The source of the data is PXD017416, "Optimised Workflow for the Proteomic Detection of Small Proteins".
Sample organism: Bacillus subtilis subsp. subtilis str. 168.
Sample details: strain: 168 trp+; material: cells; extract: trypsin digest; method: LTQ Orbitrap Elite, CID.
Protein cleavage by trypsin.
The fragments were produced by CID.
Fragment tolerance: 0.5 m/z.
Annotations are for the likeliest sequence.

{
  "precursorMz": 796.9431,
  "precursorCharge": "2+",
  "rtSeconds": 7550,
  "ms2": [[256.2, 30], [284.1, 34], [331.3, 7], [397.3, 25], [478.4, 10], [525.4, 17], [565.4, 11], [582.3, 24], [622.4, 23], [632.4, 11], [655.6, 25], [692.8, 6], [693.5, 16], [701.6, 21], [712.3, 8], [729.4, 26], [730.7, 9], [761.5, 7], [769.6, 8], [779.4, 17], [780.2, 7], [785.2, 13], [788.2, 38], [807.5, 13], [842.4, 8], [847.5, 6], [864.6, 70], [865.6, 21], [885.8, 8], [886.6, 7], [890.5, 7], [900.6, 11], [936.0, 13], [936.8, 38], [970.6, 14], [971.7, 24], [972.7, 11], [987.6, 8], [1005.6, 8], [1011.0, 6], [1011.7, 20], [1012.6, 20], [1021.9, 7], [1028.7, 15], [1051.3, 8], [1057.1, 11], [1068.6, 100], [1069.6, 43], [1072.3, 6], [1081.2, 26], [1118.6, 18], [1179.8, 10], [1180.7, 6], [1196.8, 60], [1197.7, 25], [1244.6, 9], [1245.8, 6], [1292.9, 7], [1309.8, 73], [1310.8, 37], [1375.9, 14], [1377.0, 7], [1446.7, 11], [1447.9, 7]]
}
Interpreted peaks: 331.3 = y3 +LAK, 478.4 = y4 +F, 622.4 = y6 +GS, 693.5 = y7 +A, 807.5 = y8 +N, 864.6 = y9 +G, 1011.7 = y10 +F, 1068.6 = y11 +G, 1196.8 = y12 +Q, 1309.8 = y13 +I, 655.6 = y13²⁺, 284.1 = b2 +(cam)-II, 397.3 = b3 +I, 525.4 = b4 +Q, 582.3 = b5 +G, 729.4 = b6 +F, 900.6 = b8 +GN, 971.7 = b9 +A, 1028.7 = b10 +G, 1375.9 = b13 +SFL, 1446.7 = b14 +A, 847.5 = y9-NH3, 1292.9 = y13-NH3, 769.6 = b7-NH3, 1244.6 = b12-H2O, 256.2 = a2, 701.6 = a6, 565.4 = y5 or b5-NH3, 712.3 = y14²⁺ or b6-NH3, 788.2 = precursor-H2O²⁺, 865.6 = y9+i, 972.7 = b9+i, 1069.6 = y11+i, 1197.7 = y12+i, 1310.8 = y13+i, 1377.0 = b13+i, 1447.9 = b14+i
Proposed peptide: (cam)-IIIQGFGNAGSFLAK - 0.65; else none of these - 0.35
Measured neutral mass: 1591.872 Da